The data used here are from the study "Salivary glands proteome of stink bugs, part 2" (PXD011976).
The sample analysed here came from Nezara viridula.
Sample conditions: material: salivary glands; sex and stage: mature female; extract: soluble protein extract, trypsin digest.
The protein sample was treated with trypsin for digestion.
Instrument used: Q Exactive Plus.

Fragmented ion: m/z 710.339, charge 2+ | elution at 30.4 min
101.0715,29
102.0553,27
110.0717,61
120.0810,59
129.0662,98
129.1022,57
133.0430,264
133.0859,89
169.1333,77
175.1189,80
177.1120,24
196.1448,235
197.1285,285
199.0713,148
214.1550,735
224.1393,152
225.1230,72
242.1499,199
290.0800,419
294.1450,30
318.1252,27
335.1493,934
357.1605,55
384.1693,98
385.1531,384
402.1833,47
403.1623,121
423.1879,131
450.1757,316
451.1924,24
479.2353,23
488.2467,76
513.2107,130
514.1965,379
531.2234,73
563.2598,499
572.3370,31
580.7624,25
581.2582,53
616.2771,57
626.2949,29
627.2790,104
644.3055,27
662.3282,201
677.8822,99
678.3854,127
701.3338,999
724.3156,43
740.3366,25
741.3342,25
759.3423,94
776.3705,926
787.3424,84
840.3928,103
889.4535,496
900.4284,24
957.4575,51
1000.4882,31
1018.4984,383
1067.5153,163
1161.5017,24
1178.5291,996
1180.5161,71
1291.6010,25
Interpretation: QIC[+57.0215]EINVIDC[+57.0215]R
Assignment confidence: 99%
Theoretical neutral mass: 1418.6646 Da; Protein: Eukaryotic translation initiation factor 3 subunit I (NEZAVI_LOCUS1884, A0A9P0E2W8); Location: 118-128; Protein's organism: Nezara viridula; Precursor neutral mass: 1418.663 Da; Stretches of unproven order: none
Labelled peaks: [(101.0715, "a1"), (102.0553, "imm E"), (133.0430, "imm C(cam)"), (175.1189, "y1"), (214.1550, "a2"), (224.1393, "b2-H2O"), (225.1230, "b2-NH3"), (242.1499, "b2"), (290.0800, "int. C[+57.0215]E"), (318.1252, "y2-NH3"), (335.1493, "y2"), (384.1693, "b3-H2O"), (385.1531, "b3-NH3"), (402.1833, "b3"), (403.1623, "int. IC[+57.0215]E"), (450.1757, "y3"), (513.2107, "b4-H2O"), (514.1965, "b4-NH3"), (531.2234, "b4"), (563.2598, "y4"), (580.7624, "y9-H2O++"), (581.2582, "y9-NH3++"), (626.2949, "b5-H2O"), (627.2790, "b5-NH3"), (644.3055, "b5"), (662.3282, "y5"), (701.3338, "precursor-H2O++"), (740.3366, "b6-H2O"), (759.3423, "y6-NH3"), (776.3705, "y6"), (840.3928, "b7-NH3"), (889.4535, "y7"), (1000.4882, "y8-H2O"), (1018.4984, "y8"), (1067.5153, "b9-H2O"), (1161.5017, "y9-NH3"), (1178.5291, "y9"), (1291.6010, "y10")]